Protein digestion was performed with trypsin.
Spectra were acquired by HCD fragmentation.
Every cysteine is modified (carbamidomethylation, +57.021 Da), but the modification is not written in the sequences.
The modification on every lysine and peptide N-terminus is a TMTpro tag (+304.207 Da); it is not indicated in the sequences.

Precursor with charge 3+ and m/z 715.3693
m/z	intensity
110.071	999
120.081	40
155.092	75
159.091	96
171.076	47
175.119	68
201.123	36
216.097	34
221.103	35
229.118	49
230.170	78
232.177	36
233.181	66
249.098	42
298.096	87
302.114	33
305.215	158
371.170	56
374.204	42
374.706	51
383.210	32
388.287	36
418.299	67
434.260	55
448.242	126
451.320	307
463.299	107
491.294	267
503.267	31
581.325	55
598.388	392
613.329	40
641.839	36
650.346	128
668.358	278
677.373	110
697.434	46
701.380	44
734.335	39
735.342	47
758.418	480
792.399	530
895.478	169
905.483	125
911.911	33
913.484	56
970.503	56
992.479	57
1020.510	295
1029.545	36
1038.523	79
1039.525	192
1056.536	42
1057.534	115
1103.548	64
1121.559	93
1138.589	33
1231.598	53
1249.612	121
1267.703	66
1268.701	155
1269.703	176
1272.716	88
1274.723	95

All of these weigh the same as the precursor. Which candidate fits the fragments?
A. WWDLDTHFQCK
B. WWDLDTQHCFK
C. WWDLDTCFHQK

WWDLDTQHCFK, listed as B.

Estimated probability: 0.99
Marked peaks: {"110.071": "imm H", "120.081": "imm F", "159.091": "imm W", "201.123": "DL-28 internal", "229.118": "DL internal", "298.096": "HC internal", "302.114": "WD internal", "305.215": "cleaved tag", "448.242": "y4^2+", "451.320": "y1", "463.299": "a1", "491.294": "b1", "598.388": "y2", "677.373": "b2", "758.418": "y3", "792.399": "b3", "895.478": "y4", "905.483": "b4", "1020.510": "b5", "1103.548": "b6-18", "1121.559": "b6", "1231.598": "b7-18", "1249.612": "b7"}